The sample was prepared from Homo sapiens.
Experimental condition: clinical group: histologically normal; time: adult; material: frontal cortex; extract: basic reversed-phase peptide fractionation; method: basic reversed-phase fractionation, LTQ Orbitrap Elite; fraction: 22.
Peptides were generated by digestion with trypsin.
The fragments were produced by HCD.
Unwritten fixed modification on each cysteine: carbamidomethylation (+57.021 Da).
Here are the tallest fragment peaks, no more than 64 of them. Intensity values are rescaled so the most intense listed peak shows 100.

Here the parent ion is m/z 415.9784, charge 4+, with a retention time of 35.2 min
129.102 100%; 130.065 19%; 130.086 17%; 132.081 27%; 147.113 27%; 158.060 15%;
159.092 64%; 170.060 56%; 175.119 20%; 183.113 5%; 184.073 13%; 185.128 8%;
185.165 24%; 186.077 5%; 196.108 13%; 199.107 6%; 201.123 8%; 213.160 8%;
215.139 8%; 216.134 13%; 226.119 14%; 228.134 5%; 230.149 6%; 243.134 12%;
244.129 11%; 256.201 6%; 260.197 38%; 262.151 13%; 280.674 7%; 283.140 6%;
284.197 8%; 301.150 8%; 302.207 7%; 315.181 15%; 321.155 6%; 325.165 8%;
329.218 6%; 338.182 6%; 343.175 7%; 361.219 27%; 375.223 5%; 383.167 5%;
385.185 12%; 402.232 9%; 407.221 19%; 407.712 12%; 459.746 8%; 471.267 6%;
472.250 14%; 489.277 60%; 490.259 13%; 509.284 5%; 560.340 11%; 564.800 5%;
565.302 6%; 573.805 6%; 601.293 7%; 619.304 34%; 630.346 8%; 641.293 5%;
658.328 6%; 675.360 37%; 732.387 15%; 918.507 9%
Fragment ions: {"129.10": "y1-H2O", "159.09": "imm(W)", "260.20": "y2", "675.36": "y6", "147.11": "y1", "130.09": "y1-NH3", "385.19": "b3-NH3", "560.34": "y5", "402.23": "y7++", "918.51": "y8", "459.75": "y8++", "630.35": "y11++", "301.15": "internal KN(+0.98)G", "280.67": "y5++", "573.81": "y10++", "329.22": "internal SKI", "338.18": "y6++", "565.30": "y10-H2O++ isotope", "658.33": "y6-NH3", "564.80": "y10-H2O++", "375.22": "y3", "509.28": "y9++"}
Sequence: WSKIEVDKN(+0.98)GKDLK (high)
Modified residues: deamidation on N9
Chemical formula: C74H121N19O24
Calculated monoisotopic mass: 1659.8832 Da
Intensity explained: 41%
Backbone bonds with an ion: 10 of 13
Source protein: Versican core protein (VCAN, P13611)
Protein's organism: Homo sapiens
Order not fixed by the main ion series: W1-K3, G10-K11